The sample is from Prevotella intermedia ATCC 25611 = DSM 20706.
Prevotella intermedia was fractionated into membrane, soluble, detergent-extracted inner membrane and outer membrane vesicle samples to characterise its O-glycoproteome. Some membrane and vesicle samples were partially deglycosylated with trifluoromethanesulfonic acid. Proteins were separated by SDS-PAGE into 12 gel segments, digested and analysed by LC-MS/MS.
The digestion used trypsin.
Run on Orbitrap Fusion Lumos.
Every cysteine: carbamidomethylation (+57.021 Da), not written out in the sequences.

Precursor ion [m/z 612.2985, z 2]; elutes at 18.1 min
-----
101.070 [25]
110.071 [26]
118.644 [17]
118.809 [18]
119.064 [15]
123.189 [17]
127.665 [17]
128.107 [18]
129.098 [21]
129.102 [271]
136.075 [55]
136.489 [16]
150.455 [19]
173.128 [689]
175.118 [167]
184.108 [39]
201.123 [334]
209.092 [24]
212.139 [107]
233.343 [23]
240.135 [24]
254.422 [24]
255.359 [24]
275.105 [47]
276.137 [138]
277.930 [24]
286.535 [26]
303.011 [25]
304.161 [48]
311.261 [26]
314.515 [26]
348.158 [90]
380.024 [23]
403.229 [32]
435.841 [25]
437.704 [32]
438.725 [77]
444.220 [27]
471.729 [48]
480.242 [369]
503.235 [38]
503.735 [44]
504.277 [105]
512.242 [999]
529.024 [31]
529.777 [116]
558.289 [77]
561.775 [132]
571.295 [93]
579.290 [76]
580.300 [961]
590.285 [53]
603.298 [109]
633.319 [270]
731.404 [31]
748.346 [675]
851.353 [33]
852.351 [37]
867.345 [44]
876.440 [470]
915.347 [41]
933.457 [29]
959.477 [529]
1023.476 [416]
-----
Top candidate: TVM[Oxidation]KDETVER - 99%
PTMs: oxidation on M3; Calculated mass: 1222.5864 Da; Precursor error: -3.2 ppm; Explained intensity: 80%; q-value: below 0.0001; From protein: Phosphoribosylformylglycinamidine synthase (purL, A0A2D3L7F0); Position in protein: 564-573; Order not shown by the fragments: none
Explained peaks:
175.118 → y1 +R
304.161 → y2 +E
403.229 → y3 +V
504.277 → y4 +T
633.319 → y5 +E
748.346 → y6 +D
876.440 → y7 +K
438.725 → y7++
1023.476 → y8 +M[Oxidation]
512.242 → y8++
561.775 → y9++ +V
201.123 → b2 +TV
348.158 → b3 +M[Oxidation]
959.477 → y8-CH4SO
480.242 → y8-CH4SO++
503.235 → y8-H2O++
529.777 → y9-CH4SO++
173.128 → a2
580.300 → prec-CH4SO++
603.298 → prec-H2O++
276.137 → internal M[Oxidation]K
503.735 → y8-H2O++ iso1